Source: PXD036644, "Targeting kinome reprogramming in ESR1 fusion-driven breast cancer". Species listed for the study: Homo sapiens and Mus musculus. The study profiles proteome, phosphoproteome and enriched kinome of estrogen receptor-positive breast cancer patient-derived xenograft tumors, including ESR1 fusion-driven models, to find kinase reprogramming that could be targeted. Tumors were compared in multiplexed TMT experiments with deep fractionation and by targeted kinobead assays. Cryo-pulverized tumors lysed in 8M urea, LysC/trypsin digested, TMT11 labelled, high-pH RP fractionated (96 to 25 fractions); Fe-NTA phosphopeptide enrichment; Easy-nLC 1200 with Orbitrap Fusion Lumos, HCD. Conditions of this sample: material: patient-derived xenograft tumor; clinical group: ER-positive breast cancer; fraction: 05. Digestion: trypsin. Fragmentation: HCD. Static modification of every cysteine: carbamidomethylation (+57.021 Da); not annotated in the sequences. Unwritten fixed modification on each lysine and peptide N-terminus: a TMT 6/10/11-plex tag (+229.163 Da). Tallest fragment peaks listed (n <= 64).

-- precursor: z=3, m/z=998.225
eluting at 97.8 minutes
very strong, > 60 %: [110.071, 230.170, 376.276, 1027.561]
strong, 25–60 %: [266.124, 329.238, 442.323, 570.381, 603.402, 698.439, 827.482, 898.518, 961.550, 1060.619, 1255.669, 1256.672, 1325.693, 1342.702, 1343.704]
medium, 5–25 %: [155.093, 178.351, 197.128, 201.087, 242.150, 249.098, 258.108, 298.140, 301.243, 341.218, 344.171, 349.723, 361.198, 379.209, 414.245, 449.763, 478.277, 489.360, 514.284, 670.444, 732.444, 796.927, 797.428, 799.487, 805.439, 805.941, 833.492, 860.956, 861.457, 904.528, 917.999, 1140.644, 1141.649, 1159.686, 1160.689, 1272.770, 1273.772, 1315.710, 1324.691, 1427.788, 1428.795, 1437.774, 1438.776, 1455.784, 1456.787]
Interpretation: VLQQEAEIDSIHQLVVGATENIK (prob. 0.99)
Mods: only the fixed ones; Explained intensity: 89%; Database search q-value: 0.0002; Protein match: Syntaxin-18 (STX18, Q9P2W9); Position in protein: 274-296
Annotation:
- Imm-H, 110.071
- internal EA, 201.087
- whole tag, 230.170
- internal LQ, 242.150
- internal QE, 258.108
- internal HQ, 266.124
- a(1), 301.243
- b(1), 329.238
- internal QLV, 341.218
- y(1), 376.276
- internal IHQ, 379.209
- b(2), 442.323
- internal HQLV, 478.277
- y(2), 489.360
- b(3), 570.381
- y(3), 603.402
- a(4), 670.444
- b(4), 698.439
- y(4), 732.444
- b(12)²⁺, 796.927
- b(12)²⁺+i, 797.428
- a(5), 799.487
- b(5), 827.482
- y(5), 833.492
- b(13)²⁺, 860.956
- b(13)²⁺+i, 861.457
- b(6), 898.518
- y(6), 904.528
- y(7), 961.550
- b(7), 1027.561
- y(8), 1060.619
- b(8), 1140.644
- b(8)+i, 1141.649
- y(9), 1159.686
- y(9)+i, 1160.689
- b(9), 1255.669
- b(9)+i, 1256.672
- y(10), 1272.770
- y(10)+i, 1273.772
- b(10)-H2O, 1324.691
- b(10)-H2O+i, 1325.693
- b(10), 1342.702
- b(10)+i, 1343.704
- a(11), 1427.788
- a(11)+i, 1428.795
- b(11)-H2O, 1437.774
- b(11)-H2O+i, 1438.776
- b(11), 1455.784
- b(11)+i, 1456.787